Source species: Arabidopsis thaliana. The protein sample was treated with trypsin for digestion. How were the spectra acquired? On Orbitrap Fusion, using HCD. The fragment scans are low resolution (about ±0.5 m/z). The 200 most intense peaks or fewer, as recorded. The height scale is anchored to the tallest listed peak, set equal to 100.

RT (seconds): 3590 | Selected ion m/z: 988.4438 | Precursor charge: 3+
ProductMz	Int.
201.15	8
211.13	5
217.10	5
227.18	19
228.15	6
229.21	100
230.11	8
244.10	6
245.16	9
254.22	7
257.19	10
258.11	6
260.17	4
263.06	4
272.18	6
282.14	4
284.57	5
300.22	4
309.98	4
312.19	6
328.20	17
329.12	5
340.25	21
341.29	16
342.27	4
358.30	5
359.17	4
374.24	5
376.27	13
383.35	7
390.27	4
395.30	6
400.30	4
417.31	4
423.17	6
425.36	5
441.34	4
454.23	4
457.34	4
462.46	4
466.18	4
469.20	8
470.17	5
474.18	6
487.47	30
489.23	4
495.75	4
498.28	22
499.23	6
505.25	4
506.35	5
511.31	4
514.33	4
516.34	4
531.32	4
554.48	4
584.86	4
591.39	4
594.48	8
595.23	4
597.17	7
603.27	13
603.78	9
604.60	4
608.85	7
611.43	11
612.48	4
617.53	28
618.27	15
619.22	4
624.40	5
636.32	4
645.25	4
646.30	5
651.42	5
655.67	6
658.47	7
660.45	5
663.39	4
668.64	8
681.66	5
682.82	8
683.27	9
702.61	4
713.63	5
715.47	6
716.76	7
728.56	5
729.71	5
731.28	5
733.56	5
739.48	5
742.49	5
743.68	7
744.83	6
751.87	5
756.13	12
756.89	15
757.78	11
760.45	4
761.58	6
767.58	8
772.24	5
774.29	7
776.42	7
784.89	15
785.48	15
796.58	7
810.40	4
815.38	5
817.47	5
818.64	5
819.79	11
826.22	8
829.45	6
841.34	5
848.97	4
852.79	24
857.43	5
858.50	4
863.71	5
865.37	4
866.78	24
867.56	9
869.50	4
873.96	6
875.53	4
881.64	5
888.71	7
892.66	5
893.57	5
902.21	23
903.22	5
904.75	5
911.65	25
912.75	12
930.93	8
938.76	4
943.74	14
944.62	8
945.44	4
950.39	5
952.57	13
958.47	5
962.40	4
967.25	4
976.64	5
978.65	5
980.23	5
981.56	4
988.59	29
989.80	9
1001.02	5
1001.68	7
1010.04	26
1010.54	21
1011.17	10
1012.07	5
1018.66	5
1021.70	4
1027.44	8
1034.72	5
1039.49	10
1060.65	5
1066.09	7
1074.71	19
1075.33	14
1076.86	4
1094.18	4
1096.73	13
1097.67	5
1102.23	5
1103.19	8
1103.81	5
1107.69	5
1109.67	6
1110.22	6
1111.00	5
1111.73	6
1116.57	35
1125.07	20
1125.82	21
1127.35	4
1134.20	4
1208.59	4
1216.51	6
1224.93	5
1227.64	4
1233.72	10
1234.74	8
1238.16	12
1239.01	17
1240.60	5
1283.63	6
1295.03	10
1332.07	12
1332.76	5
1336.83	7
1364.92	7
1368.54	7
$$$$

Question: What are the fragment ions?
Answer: 229.21 is y2, 376.27 is y3, 489.23 is y4, 618.27 is y5, 715.47 is y6, 1027.44 is y18^2+, 254.22 is b2, 498.28 is b4, 611.43 is b5, 739.48 is b7, 911.65 is b9, 1039.49 is b10, 1096.73 is b11, 617.53 is b12^2+, 683.27 is b13^2+, 784.89 is b15^2+, 866.78 is b16^2+, 902.21 is b17^2+, 952.57 is b18^2+, 1010.04 is b19^2+, 1074.71 is b20^2+, 1125.07 is b21^2+, 1238.16 is b23^2+, 1295.03 is b24^2+, 1233.72 is y23^2+ or b12, 499.23 is b4 M+1, 612.48 is b5 M+1, 619.22 is y5 M+1, 912.75 is b9 M+1, 1097.67 is b11 M+1

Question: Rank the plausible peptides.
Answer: RPEDIGAGDQGHMFGYATDETPELM(+15.99)PL
Confidence: 99%
Alternative assignments: n/a

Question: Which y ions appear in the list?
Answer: y2, y3, y4, y5, y6 and y18.

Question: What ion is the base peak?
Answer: It is y2 at m/z 229.21: the last 2 residues (PL), charge 1+.

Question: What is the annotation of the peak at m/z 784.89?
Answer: m/z 784.89: b15^2+, the first 15 residues (RPEDIGAGDQGHMFG), charge 2+.